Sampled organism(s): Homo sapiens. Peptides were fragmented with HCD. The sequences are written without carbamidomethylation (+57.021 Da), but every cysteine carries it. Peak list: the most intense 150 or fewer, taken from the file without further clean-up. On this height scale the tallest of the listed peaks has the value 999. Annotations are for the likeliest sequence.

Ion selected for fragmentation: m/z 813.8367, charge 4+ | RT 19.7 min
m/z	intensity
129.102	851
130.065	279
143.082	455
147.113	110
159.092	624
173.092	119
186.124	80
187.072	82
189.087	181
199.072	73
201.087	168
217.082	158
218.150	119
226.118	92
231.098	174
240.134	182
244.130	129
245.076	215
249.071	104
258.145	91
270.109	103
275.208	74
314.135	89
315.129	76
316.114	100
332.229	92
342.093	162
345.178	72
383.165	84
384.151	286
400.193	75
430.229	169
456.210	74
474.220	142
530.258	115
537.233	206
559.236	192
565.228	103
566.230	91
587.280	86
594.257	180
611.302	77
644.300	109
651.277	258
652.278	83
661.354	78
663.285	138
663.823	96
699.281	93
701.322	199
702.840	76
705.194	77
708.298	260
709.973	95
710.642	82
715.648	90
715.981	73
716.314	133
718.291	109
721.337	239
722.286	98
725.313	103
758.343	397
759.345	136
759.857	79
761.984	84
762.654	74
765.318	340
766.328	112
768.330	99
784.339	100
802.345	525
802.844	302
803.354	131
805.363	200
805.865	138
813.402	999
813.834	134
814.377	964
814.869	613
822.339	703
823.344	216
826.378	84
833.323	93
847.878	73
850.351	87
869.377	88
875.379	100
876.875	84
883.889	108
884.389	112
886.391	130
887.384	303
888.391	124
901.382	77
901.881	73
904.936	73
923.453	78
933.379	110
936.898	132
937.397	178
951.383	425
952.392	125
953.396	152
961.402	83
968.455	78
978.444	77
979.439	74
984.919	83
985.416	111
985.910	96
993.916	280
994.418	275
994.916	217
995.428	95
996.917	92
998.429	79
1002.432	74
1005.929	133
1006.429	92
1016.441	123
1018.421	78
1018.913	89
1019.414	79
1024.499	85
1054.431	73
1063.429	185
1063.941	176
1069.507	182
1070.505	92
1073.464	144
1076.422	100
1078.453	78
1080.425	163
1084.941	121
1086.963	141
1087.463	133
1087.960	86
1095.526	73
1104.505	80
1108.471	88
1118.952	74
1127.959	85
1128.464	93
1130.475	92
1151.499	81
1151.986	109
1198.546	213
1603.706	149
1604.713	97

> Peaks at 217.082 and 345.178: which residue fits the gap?
The spacing of 128.096 matches lysine (K), whose residue mass is 128.095.

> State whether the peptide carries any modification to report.
Yes, namely oxidation on M28.

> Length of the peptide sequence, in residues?
Residues: 30.

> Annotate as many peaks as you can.
y1 +K at 147.11; y5 at 537.23; y6 +G at 594.26; y7 +G at 651.28; y8 +G at 708.30; y9 +G at 765.32; y9++ at 383.17; y10 +G at 822.34; y11 +E at 951.38; y12 +E at 1080.43; b2 +SE at 217.08; b3 +K at 345.18; b3++ at 173.09; b4 +E at 474.22; b6 +ED at 718.29; b7 +D at 833.32; b13 at 1603.71; b13++ at 802.35; b16++ +PGD at 936.90; b17++ +N at 993.92; b18++ +W at 1086.96; y1-H2O at 129.10; y2-H2O at 258.15; y6-CH4SO at 530.26; y7-CH4SO at 587.28; y8-CH4SO at 644.30; y9-CH4SO at 701.32; y10-CH4SO at 758.34; y11-CH4SO at 887.38; y11-H2O at 933.38; b2-H2O at 199.07; b4-H2O at 456.21; b17-H2O++ at 984.92; b17-NH3++ at 985.42; b18-NH3++ at 1078.45; a2 at 189.09; prec++++ at 813.83; internal DPG at 270.11; internal EEG at 316.11; internal PGDN at 384.15; internal RQD at 400.19; Imm-W at 159.09; y7 M+1 at 652.28; y10-CH4SO M+1 at 759.35; y9 M+1 at 766.33; b13++ M+1 at 802.84; y10 M+1 at 823.34; y11-CH4SO M+1 at 888.39; b16++ M+1 at 937.40; y11 M+1 at 952.39; b17-NH3++ M+1 at 985.91; b17++ M+1 at 994.42; b17++ M+2 at 994.92; b18++ M+1 at 1087.46; b18++ M+2 at 1087.96; b13 M+1 at 1604.71

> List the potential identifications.
SEKEEDDNEKRQDPGDNWEEGGGGGGGM[Oxidation]EK (99%)

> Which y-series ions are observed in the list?
y1, y5, y6, y7, y8, y9, y10, y11 and y12.